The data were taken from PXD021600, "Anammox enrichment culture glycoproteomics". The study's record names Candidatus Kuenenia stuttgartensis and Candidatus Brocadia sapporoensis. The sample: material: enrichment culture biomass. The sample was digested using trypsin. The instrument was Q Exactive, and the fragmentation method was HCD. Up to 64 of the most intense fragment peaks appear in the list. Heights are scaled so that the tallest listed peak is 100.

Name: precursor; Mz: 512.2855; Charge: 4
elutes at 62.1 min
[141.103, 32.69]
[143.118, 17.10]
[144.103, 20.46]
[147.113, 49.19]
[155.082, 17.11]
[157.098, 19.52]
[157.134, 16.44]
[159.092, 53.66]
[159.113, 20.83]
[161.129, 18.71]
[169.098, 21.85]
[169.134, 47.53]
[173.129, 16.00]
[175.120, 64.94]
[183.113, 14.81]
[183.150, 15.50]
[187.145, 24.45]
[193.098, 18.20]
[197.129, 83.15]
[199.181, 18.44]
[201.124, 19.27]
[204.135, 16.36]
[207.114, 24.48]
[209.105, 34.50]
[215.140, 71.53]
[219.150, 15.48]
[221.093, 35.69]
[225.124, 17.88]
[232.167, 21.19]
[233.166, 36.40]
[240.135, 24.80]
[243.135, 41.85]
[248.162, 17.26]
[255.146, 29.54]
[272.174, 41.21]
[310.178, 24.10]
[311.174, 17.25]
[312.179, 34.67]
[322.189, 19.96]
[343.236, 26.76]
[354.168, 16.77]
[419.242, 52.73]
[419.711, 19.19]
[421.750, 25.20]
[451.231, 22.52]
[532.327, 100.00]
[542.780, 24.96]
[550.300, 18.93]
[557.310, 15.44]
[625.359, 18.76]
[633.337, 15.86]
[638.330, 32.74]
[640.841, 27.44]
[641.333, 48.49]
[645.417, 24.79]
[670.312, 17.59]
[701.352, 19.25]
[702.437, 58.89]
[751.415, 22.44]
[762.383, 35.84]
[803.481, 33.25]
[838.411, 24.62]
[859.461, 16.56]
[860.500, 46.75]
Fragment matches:
175.120	y(1) +R
701.352	y(6)
838.411	y(7) +H
419.711	y(7)^2+
542.780	y(9)^2+ +FV
640.841	y(11)^2+ +PV
243.135	b(2) +EI
225.124	b(2)-H2O
354.168	b(3)-H2O
215.140	a(2)
Candidate: EIELLPAPVFVHCHTGKR
Reliability: 0.80
Precursor neutral mass: 2045.113 Da